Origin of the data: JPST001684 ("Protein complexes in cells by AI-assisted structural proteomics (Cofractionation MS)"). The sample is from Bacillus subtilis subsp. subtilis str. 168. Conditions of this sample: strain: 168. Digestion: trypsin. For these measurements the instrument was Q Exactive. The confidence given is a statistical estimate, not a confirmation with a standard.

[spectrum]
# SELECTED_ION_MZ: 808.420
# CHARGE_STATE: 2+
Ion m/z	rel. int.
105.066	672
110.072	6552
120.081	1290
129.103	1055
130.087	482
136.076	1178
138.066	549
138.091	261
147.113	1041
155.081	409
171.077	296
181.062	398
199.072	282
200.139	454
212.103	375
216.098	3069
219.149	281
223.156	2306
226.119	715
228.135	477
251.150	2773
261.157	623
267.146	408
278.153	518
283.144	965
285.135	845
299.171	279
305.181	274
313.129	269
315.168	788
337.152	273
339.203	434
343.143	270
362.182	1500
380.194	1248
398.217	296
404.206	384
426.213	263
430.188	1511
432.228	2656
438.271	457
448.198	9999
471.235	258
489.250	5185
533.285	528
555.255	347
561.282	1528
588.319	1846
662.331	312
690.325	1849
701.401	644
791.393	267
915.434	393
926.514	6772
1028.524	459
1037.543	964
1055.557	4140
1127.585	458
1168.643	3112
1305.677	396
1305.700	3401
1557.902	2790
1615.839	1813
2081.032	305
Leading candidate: YFHIEPQIVGPGMK (99%)
Formula: C76H114N18O19S
Explained intensity: 83%
Cleavages seen: 10 of 13
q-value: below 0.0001
Protein match: Type III pantothenate kinase (coaX, P37564)
Position in protein: 80-93
Precursor neutral mass: 1614.825 Da
Peaks accounted for:
mz,ion
110.072,imm. H
120.081,imm. F
129.103,y1-H2O
130.087,y1-NH3
136.076,imm. Y
147.113,y1
155.081,internal GP
212.103,internal GPG
223.156,internal HI-CO
226.119,internal PQ
251.150,internal HI
278.153,y2
283.144,a2
285.135,internal FH
339.203,internal PQI
343.143,internal GPGM
362.182,internal HIE-H2O
380.194,internal HIE
398.217,internal FHI
430.188,b3-H2O
432.228,y4
438.271,internal PQIV
448.198,b3
489.250,y5
533.285,a4
561.282,b4
588.319,y6
662.331,a5
690.325,b5
701.401,y7
915.434,b7
926.514,y9
1028.524,b8
1037.543,y10-H2O
1055.557,y10
1127.585,b9
1168.643,y11
1305.700,y12
1615.839,p